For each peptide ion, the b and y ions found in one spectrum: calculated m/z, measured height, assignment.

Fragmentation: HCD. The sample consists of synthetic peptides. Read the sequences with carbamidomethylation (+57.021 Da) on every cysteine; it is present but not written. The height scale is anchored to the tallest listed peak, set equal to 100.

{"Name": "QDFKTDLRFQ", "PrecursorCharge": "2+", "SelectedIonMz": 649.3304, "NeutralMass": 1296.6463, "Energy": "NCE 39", "mz": [147.076, 244.093, 294.145, 450.246, 454.253, 563.330, 678.357, 779.405, 907.500, 1054.568], "relInt": [90, 22, 16, 6, 8, 100, 19, 63, 19, 16], "assignment": ["y1", "b2", "y2", "y3", "y7(2+)", "y4", "y5", "y6", "y7", "y8"]}

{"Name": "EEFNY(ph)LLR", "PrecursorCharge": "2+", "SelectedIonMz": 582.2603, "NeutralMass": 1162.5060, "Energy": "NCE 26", "mz": [175.119, 259.092, 288.203, 379.683, 401.287, 406.161, 453.218, 517.739, 644.317, 758.360, 763.233, 876.318, 905.428, 1034.471], "relInt": [37, 28, 36, 14, 42, 2, 100, 2, 55, 76, 1, 1, 67, 1], "assignment": ["y1", "b2", "y2", "y5(2+)", "y3", "b3", "y6(2+)", "y7(2+)", "y4", "y5", "b5", "b6", "y6", "y7"]}

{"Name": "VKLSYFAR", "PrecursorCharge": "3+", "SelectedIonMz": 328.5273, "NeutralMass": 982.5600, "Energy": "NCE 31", "mz": [175.119, 197.116, 228.171, 246.156, 322.164, 341.255, 393.224, 428.287, 442.753, 556.288, 591.350, 643.320, 756.404], "relInt": [65, 4, 5, 100, 1, 3, 93, 4, 2, 11, 2, 27, 13], "assignment": ["y1", "y3(2+)", "b2", "y2", "y5(2+)", "b3", "y3", "b4", "y7(2+)", "y4", "b5", "y5", "y6"]}

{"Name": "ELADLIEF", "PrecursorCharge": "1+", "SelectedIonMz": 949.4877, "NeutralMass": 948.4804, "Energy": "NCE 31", "mz": [243.134, 295.129, 314.171, 429.198, 542.282, 655.366, 784.409], "relInt": [57, 4, 8, 100, 86, 11, 4], "assignment": ["b2", "y2", "b3", "b4", "b5", "b6", "b7"]}

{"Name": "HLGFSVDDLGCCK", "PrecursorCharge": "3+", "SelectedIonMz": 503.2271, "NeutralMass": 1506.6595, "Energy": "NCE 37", "mz": [147.113, 234.091, 251.150, 307.143, 308.172, 319.143, 455.240, 467.174, 524.196, 542.272, 637.280, 641.341, 752.307, 756.367, 867.333, 871.394], "relInt": [15, 1, 72, 66, 14, 2, 23, 25, 100, 47, 31, 9, 16, 9, 17, 24], "assignment": ["y1", "y3(2+)", "b2", "y2", "b3", "y5(2+)", "b4", "y3", "y4", "b5", "y5", "b6", "y6", "b7", "y7", "b8"]}

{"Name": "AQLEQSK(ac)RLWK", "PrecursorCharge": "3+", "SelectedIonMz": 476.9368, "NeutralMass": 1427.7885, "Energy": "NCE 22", "mz": [200.103, 313.187, 494.290, 558.812, 615.354, 679.383], "relInt": [20, 3, 4, 16, 100, 5], "assignment": ["b2", "b3", "y7(2+)", "y8(2+)", "y9(2+)", "y10(2+)"]}

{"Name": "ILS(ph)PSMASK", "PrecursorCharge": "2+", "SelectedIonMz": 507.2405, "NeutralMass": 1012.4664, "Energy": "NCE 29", "mz": [147.113, 227.175, 234.145, 305.182, 310.657, 394.174, 436.222, 450.698, 523.254, 620.307, 787.306, 900.390], "relInt": [16, 36, 9, 13, 7, 26, 13, 14, 15, 100, 61, 23], "assignment": ["y1", "b2", "y2", "y3", "y6(2+)", "b3", "y4", "y8(2+)", "y5", "y6", "y7", "y8"]}